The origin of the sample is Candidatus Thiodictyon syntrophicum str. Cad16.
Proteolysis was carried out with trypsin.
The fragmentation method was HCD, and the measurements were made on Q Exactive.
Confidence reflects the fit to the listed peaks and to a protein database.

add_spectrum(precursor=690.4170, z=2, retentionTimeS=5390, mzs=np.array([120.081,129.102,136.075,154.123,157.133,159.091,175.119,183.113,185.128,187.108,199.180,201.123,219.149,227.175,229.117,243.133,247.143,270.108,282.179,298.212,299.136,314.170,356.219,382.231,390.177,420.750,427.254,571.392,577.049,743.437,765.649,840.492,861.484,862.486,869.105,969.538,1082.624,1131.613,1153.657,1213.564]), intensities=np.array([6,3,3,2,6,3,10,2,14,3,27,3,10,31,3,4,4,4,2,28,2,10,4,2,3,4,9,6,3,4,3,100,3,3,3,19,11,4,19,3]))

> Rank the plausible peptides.
* LLALEPGDLLAVR	99%

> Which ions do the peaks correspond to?
internal LA-CO 157.133, y1 175.119, internal LA 185.128, a2 199.180, internal DL-CO 201.123, b2 227.175, internal DL 229.117, internal LE 243.133, internal PGD 270.108, b3 298.212, internal ALE 314.170, y8++ 420.750, internal LALE 427.254, y5 571.392, y7 743.437, y8 840.492, y9 969.538, y10 1082.624, y11 1153.657

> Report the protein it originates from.
Diaminopimelate decarboxylase (lysA, A0A2K8U327), residues 354 to 366.